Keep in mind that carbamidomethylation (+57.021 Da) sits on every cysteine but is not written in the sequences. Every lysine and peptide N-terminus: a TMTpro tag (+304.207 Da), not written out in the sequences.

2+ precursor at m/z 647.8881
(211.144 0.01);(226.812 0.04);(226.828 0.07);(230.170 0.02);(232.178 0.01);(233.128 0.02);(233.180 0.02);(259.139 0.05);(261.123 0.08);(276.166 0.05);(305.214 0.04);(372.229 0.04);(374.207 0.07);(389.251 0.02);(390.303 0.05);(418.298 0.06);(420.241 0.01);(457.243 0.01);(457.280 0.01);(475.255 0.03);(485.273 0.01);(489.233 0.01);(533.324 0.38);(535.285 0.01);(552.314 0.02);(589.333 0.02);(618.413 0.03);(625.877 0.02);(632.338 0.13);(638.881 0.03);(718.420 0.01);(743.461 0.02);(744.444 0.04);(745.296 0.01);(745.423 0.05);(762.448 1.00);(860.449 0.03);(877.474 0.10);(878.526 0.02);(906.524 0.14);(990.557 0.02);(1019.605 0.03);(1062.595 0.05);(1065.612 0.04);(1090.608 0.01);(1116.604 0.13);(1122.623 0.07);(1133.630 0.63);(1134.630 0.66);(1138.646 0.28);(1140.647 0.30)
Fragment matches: 276.166 y2+ | 389.251 y3+ | 552.314 y4+ | 762.448 y6+ | 877.474 y7+ | 418.298 b1+ | 533.324 b2+ | 743.461 b4+ | 906.524 b5+ | 1019.605 b6+ | 259.139 y2-NH3+ | 535.285 y4-NH3+ | 632.338 y5-NH3+ | 744.444 y6-H2O+ | 745.423 y6-NH3+ | 860.449 y7-NH3+ | 390.303 a1+ | 618.413 a3+ | 878.526 a5+ | 638.881 prec-H2O++ | 211.144 internal-IP | 233.128 internal-PY-CO | 261.123 internal-PY | 374.207 internal-IPY | 475.255 internal-PYIT | 489.233 internal-DIPY | 305.214 tag ion
First choice: IDIPYITR (0.99)
Precursor mass error: -0.1 ppm
Backbone bonds with an ion: 5 of 7
Neutral mass: 1293.762 Da
Stretches of unproven order: I3-P4, T7-R8

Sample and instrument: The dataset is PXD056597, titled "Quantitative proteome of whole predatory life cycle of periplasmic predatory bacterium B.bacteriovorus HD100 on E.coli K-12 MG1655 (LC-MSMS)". The analysed material came from Bdellovibrio bacteriovorus HD100. Conditions of this sample: strain: HD100 and K-12 MG1655; material: cell pellet; genotype: wild type; medium: Ca/HEPES buffer. The digest was prepared with trypsin. Source instrument: Orbitrap Fusion Lumos.